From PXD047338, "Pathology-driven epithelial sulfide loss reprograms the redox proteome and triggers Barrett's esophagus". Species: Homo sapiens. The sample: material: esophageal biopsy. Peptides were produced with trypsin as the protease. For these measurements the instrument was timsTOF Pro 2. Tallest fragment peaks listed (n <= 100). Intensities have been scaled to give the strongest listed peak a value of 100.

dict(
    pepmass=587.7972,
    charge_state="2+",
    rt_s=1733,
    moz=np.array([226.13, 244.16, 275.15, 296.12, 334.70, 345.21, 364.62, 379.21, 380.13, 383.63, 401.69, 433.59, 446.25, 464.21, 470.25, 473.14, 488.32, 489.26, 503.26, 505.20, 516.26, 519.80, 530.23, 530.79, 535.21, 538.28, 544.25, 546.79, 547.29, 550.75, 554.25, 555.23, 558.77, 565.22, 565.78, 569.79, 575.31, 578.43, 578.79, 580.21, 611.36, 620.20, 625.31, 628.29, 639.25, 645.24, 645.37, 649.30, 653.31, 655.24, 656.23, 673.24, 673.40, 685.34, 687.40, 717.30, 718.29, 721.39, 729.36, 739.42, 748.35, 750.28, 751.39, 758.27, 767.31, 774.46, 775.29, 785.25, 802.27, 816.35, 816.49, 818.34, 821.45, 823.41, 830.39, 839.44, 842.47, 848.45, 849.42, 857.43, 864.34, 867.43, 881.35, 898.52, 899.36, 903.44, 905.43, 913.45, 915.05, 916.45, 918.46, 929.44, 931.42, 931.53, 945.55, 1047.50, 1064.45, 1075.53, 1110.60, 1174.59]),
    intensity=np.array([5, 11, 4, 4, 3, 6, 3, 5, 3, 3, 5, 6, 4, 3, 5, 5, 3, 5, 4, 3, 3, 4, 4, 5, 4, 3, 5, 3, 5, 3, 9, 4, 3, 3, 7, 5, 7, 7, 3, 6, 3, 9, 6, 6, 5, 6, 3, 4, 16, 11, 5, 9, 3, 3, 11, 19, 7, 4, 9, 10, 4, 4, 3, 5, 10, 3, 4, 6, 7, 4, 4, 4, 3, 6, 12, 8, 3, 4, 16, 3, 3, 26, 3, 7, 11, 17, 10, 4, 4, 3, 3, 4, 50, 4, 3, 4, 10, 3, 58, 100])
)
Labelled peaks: 244.16 y2 | 345.21 y3 | 554.25 b4 | 717.30 b5 | 830.39 b6 | 931.42 b7 | 653.31 b5-CH4SO | 867.43 b7-CH4SO | 379.21 a3 | 903.44 a7 | 578.79 precursor-H2O^2 | 1174.59 precursor
Assignment: RYSM(ox)YLTPK
How sure: highly likely
Also possible: none
Modifications: oxidation on M4; Calculated mass: 1173.5852 Da; Precursor error: -4.6 ppm; Intensity explained: 35%; Bonds covered: 4 of 8; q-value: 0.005; Measured neutral mass: 1173.580 Da; Order taken from the database: R1-M4, P8-K9